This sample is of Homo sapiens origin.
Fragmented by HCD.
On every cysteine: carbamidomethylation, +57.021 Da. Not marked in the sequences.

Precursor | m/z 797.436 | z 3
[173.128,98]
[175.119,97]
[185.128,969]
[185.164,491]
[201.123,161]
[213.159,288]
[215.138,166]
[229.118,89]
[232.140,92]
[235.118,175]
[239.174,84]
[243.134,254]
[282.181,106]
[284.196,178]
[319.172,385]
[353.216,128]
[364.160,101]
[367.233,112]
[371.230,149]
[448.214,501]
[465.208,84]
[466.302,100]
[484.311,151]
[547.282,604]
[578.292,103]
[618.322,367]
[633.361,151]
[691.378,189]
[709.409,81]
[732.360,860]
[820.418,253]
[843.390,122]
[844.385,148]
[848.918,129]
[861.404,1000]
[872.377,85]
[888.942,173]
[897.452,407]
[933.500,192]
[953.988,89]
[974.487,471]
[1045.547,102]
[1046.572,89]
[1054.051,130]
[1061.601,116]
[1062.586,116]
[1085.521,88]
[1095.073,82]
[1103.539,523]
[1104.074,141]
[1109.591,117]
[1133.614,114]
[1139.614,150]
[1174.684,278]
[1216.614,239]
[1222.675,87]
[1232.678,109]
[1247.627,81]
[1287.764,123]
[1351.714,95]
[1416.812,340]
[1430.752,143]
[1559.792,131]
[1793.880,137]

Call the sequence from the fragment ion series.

Precursor: m/z 797.436; charge: 3+; neutral mass: 2389.286 Da.

Reading from the C-terminal end, the y series starts at water plus a proton (19.018):
y1 175.119: +156.101 = R
y2 232.140: +57.021 = G
y3 319.172: +87.032 = S
y4 448.214: +129.042 = E
y5 547.282: +99.068 = V
y6 618.322: +71.040 = A
y7 732.360: +114.038 = N
y8 861.404: +129.044 = E
y9 974.487: +113.083 = L/I
y10 1103.539: +129.052 = E
y11 1216.614: +113.075 = L/I
y13 1430.752: +214.138 = tentatively L/I + T, order unknown
y14 1559.792: +129.040 = E
Going from the last y ion to the whole peptide (MH+): 830.50 = an unassigned stretch

The b series goes from the N-terminus, and its starting value is a proton (1.007):
b2 185.128: +184.121 = tentatively A + L/I, order unknown
b3 284.196: +99.068 = V
b4 371.230: +87.034 = S
b5 484.311: +113.081 = L/I
b 1061.601: +577.290 = an unassigned stretch
b 1174.684: +113.083 = L/I
b 1287.764: +113.080 = L/I
b 1416.812: +129.048 = E

Across the two ladders, b 484.311 to the complement of y 1559.792: 347.20 = an unassigned stretch
Across the two ladders, b 1061.601 to the complement of y 1430.752: 101.05 = T

Putting the steps together: [184.121]VSL[347.20]ETLLELENAVESGR. This is not a full sequence. Leu and Ile weigh the same, so both are written L.

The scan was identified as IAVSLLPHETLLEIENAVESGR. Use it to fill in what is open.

IA accounts for the 184.121 gap (calc. 184.121).
LPH accounts for the 347.20 gap (calc. 347.196).
The peptide's calculated mass is 2389.285 Da.

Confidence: 0.99
Annotation: y1 at 175.119 | y2 at 232.140 | y3 at 319.172 | y4 at 448.214 | y5 at 547.282 | y6 at 618.322 | y7 at 732.360 | y8 at 861.404 | y9 at 974.487 | y10 at 1103.539 | y11 at 1216.614 | y13 at 1430.752 | y14 at 1559.792 | y15 2+ at 848.918 | y16 at 1793.880 | y16 2+ at 897.452 | y17 2+ at 953.988 | y19 2+ at 1054.051 | b2 at 185.128 | b3 at 284.196 | b4 at 371.230 | b5 at 484.311 | b10 at 1061.601 | b11 at 1174.684 | b12 at 1287.764 | b13 at 1416.812 | y8-H2O at 843.390 | y8-NH3 at 844.385 | y10-H2O at 1085.521 | y16-NH3 2+ at 888.942 | y19-NH3 2+ at 1045.547 | y20-NH3 2+ at 1095.073 | b4-H2O at 353.216 | b5-H2O at 466.302 | int(SL-CO) at 173.128 | int(SL) at 201.123 | int(TL) at 215.138 | int(VE) at 229.118 | int(PH) at 235.118 | int(LE) at 243.134 | int(PHE) at 364.160 | int(PHET) at 465.208 | int(PHETL) at 578.292 | int(PHETLL) at 691.378